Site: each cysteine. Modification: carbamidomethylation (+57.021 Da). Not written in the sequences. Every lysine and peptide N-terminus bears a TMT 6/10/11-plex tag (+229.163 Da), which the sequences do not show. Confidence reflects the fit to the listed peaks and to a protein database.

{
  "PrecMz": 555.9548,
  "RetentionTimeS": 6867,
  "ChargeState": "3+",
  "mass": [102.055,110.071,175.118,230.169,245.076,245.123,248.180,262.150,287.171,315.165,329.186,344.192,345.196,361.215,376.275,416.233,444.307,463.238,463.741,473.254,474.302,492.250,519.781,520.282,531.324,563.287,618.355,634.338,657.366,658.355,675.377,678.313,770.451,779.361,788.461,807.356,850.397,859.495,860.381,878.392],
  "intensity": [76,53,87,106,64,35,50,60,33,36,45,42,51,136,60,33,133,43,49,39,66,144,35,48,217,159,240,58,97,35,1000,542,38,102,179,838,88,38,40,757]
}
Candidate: MMADEALGSGLVSR, firm, 99%
Formula: C66[13C]4H121N18[15N]O23S2; Theoretical neutral mass: 1664.8429 Da; Intensity explained: 86%; Bond coverage: 11 of 13; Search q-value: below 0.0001; Taxon: Felis catus; Neutral mass: 1664.843 Da
Fragment matches: 175.12 [y1 +R], 262.15 [y2 +S], 474.30 [y4 +LV], 531.32 [y5 +G], 618.36 [y6 +S], 675.38 [y7 +G], 788.46 [y8 +L], 859.50 [y9 +A], 492.25 [b2 +MM], 563.29 [b3 +A], 678.31 [b4 +D], 807.36 [b5 +E], 878.39 [b6 +A], 245.12 [y2-NH3], 344.19 [y3-NH3], 657.37 [y7-H2O], 658.36 [y7-NH3], 329.19 [y7-H2O²⁺], 770.45 [y8-H2O], 860.38 [b6-H2O], 779.36 [a5], 850.40 [a6], 245.08 [int(DE)], 315.17 [int(LGSG)], 102.06 [E immonium], 230.17 [intact tag]

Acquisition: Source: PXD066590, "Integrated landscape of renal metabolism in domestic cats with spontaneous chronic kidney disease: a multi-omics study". Species of origin: Felis catus. Sample conditions: material: kidney cortex. Digestion protease: trypsin. Which instrument? Orbitrap Fusion Lumos.